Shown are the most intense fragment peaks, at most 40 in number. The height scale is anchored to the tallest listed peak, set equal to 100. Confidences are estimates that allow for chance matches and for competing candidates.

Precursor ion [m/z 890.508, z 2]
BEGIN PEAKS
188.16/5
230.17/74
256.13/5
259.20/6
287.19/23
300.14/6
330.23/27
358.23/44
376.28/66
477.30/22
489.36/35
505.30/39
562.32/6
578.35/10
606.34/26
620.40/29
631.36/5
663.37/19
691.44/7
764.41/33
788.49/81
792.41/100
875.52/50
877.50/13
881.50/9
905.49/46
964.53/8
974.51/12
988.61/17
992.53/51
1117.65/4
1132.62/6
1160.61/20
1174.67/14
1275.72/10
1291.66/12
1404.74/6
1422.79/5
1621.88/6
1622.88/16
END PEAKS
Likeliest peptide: (+229.16)-GAFTGEISPAMLK(+229.16)
Chance of being right: 99%
Monoisotopic mass: 1779.0006 Da
Matched intensity: 96%
Bonds covered: 12 of 12
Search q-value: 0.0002
Protein: Triosephosphate isomerase (Tpi, P29613)
Position in protein: 71-83
Organism: Drosophila melanogaster
Measured neutral mass: 1779.001 Da
Stretches of unproven order: none
Peak labels: 376.28 [y1+] | 489.36 [y2+] | 620.40 [y3+] | 691.44 [y4+] | 788.49 [y5+] | 875.52 [y6+] | 988.61 [y7+] | 1117.65 [y8+] | 1174.67 [y9+] | 1275.72 [y10+] | 1422.79 [y11+] | 287.19 [b1+] | 358.23 [b2+] | 505.30 [b3+] | 606.34 [b4+] | 663.37 [b5+] | 792.41 [b6+] | 905.49 [b7+] | 992.53 [b8+] | 1160.61 [b10+] | 1291.66 [b11+] | 1404.74 [b12+] | 974.51 [b8-H2O+] | 259.20 [a1+] | 330.23 [a2+] | 477.30 [a3+] | 578.35 [a4+] | 764.41 [a6+] | 877.50 [a7+] | 964.53 [a8+] | 1132.62 [a10+] | 881.50 [parent-H2O++] | 256.13 [internal SPA] | 300.14 [internal PAM] | 230.17 [cleaved tag]

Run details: Biological source: Drosophila melanogaster. Recorded for this sample: run type: fraction series; strain: w1118; material: thorax (skeletal muscle), male; mixed conditions: age 1 week and 8 weeks; fraction: 1. The digestion used trypsin. Mass spectrometer Orbitrap Fusion, fragmentation HCD.